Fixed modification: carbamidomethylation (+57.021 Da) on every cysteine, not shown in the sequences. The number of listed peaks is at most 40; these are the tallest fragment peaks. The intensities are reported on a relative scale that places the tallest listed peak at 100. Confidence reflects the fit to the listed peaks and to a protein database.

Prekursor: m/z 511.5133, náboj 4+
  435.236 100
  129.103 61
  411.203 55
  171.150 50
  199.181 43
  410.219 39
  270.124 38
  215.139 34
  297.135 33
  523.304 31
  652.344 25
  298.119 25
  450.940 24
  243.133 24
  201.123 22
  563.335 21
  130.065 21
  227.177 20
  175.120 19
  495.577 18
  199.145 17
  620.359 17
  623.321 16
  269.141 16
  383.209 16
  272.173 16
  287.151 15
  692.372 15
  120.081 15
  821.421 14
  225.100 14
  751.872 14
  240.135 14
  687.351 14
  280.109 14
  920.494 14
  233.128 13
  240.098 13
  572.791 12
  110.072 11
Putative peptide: QWLLEQTSHVEEKPYR
Estimated confidence: 99%
Theoretical neutral mass: 2042.0221 Da; Precursor error: +1.0 ppm; Matched intensity: 61%; Backbone bonds with an ion: 10 of 15; Protein's organism: Homo sapiens
Marked peaks: immonium H = 110.07; y1 = 175.12; internal LL-CO = 199.18; internal LE-CO = 215.14; internal SH = 225.10; internal LL = 227.18; internal LE = 243.13; a2 = 287.15; b2-H2O = 297.14; b2-NH3 = 298.12; b3-H2O = 410.22; b3-NH3 = 411.20; y3 = 435.24; b4-H2O = 523.30; y4 = 563.34; y9(2+) = 572.79; y10(2+) = 623.32; b5-H2O = 652.34; y11(2+) = 687.35; y5 = 692.37; y12(2+) = 751.87; y6 = 821.42; y7 = 920.49

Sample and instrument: Source species: Homo sapiens. For these spectra the fragmentation method was HCD.